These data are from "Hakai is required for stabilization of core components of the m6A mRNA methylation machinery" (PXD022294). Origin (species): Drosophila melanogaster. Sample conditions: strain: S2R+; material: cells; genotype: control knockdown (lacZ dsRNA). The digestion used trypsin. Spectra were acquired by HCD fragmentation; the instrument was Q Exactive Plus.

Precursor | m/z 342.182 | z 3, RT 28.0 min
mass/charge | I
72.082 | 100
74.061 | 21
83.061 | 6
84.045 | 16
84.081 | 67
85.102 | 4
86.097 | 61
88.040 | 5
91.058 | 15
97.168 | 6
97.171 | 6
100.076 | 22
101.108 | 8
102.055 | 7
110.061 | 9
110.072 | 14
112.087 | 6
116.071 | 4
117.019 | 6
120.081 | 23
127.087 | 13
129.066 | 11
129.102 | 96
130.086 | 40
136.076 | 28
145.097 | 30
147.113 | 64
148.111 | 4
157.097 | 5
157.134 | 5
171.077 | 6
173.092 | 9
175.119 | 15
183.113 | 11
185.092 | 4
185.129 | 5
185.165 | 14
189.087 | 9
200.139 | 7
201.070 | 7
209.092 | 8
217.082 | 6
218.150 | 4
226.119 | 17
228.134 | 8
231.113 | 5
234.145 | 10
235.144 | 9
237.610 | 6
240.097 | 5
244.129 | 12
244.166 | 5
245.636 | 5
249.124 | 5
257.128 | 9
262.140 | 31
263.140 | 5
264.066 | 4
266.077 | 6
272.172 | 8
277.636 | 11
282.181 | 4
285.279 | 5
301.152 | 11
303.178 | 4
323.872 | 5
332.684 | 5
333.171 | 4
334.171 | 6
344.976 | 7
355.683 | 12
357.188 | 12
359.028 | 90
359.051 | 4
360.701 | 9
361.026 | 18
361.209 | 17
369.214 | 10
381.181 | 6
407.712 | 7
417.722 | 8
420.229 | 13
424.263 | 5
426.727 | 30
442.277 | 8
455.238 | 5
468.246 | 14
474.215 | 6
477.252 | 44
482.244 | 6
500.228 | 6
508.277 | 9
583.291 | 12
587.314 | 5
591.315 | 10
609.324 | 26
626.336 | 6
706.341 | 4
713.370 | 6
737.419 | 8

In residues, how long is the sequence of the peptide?
Residues: 9.

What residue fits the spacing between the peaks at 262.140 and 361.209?
Measured gap 99.069 versus residue mass 99.068: a match to valine (V).

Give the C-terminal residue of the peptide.
Lysine, written K.

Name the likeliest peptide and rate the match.
ATDKTFVDK, 99%

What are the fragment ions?
immonium V: 72.082
y1-H2O: 129.102
immonium K-NH3: 84.081
y1: 147.113
y8(2+): 477.252
y1-NH3: 130.086
y2: 262.140
a2: 145.097
y7(2+): 426.727
y5: 609.324
immonium F: 120.081
y1(2+): 74.061
y3: 361.209
y8-H2O(2+): 468.246
y2-H2O: 244.129
y6(2+): 369.214
y5-H2O: 591.315
b2: 173.092
y4: 508.277
y6-NH3(2+): 360.701
y6: 737.419
immonium K: 101.108
y7-H2O(2+): 417.722
immonium D: 88.040
y4-H2O(2+): 245.636

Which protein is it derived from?
Myosin heavy chain, non-muscle (zip, Q99323), residues 633 to 641 (shared; other genes: 2).

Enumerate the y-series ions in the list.
y1, y2, y3, y4, y5, y6, y7 and y8.

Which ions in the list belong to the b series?
b2.

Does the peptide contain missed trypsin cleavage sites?
Number missed: 1, directly after K4.